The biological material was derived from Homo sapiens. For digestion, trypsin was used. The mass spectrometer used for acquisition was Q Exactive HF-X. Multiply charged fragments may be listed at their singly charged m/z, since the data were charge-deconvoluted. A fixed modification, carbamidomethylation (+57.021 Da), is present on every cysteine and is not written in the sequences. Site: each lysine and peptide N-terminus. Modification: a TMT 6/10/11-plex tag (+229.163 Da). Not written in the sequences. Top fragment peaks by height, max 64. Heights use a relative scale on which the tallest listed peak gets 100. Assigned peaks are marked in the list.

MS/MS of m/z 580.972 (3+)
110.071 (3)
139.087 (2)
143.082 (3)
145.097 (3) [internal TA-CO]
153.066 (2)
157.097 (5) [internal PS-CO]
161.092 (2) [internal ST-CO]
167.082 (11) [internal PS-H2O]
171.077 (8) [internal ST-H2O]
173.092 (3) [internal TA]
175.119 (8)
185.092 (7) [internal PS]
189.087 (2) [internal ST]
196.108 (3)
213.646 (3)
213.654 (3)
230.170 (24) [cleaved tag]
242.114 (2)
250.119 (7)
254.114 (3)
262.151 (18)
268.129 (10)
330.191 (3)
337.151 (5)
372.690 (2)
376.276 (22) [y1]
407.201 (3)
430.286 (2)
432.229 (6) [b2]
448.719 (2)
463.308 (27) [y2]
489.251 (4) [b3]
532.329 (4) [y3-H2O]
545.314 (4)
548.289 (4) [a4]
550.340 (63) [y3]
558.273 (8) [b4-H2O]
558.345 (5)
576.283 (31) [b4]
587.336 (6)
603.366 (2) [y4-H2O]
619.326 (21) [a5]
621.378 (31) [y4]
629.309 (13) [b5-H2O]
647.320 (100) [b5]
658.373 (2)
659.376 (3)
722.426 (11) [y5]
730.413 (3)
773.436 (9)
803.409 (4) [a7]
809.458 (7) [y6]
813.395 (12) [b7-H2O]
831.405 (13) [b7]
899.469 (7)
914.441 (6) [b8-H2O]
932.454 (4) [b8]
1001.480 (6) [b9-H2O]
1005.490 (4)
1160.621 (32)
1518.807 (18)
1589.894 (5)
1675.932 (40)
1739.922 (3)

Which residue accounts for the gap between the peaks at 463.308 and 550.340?
They sit 87.032 apart, and that matches serine (S) (residue mass 87.032).

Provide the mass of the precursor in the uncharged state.
The m/z less the proton mass (1.00728), all multiplied by 3, is 1739.894 Da.

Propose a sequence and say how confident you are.
SDGSAPSTSTASSK
Conf.: 0.99

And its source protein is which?
RNA-binding protein 15 (RBM15, Q96T37), residues 749 to 762.

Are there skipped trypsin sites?
None were missed.

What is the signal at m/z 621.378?
The identity of the m/z 621.378 peak is y4: the last 4 residues (ASSK), charge 1+.

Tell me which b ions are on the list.
b2, b3, b4, b5, b7 and b8.